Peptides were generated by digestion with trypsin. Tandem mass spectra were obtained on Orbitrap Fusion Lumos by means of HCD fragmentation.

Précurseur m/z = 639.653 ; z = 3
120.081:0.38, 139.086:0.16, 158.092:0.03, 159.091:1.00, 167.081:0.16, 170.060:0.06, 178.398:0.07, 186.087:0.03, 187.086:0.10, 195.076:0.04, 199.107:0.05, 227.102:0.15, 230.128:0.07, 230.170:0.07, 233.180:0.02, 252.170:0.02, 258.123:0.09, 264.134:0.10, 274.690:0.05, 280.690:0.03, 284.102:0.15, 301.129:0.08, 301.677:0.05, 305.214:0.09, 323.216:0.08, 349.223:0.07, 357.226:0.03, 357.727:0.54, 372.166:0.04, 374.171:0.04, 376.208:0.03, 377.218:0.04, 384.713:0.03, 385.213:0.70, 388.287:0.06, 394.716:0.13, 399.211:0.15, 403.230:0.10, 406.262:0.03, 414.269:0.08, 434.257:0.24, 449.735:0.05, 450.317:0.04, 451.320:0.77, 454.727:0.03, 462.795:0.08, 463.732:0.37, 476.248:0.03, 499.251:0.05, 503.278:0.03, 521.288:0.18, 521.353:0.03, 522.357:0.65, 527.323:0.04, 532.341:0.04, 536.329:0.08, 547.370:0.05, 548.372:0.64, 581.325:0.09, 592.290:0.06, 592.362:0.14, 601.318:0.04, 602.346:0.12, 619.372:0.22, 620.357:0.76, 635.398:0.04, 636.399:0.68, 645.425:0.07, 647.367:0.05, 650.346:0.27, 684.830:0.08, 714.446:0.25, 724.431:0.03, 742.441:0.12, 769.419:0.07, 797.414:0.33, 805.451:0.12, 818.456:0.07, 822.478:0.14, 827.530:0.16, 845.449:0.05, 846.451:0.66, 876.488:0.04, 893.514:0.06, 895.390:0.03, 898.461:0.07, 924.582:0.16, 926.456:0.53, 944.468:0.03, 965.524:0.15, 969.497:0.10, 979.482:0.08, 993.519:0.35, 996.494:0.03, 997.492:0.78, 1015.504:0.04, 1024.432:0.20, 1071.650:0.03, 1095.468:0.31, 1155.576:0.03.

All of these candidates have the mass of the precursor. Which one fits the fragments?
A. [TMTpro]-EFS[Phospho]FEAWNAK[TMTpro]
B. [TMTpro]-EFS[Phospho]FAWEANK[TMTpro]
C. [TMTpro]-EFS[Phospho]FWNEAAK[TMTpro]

A: [TMTpro]-EFS[Phospho]FEAWNAK[TMTpro]. Series b and y, matched ions: 10 for A, 5 for B and 5 for C.

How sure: confident, 99%
Matched peaks: 120.081 is F immonium, 158.092 is NA-CO internal, 159.091 is W immonium, 186.087 is NA internal, 230.128 is AW-CO internal, 258.123 is AW internal, 301.129 is WN internal, 305.214 is tag ion, 372.166 is AWN internal, 403.230 is y4-NH3++, 406.262 is a1, 434.257 is b1, 451.320 is y1, 522.357 is y2, 581.325 is b2, 619.372 is y3-NH3, 636.399 is y3, 650.346 is b3-H3PO4, 797.414 is b4-H3PO4, 805.451 is y4-NH3, 822.478 is y4, 876.488 is y5-NH3, 893.514 is y5, 895.390 is b4, 926.456 is b5-H3PO4, 997.492 is b6-H3PO4, 1024.432 is b5, 1095.468 is b6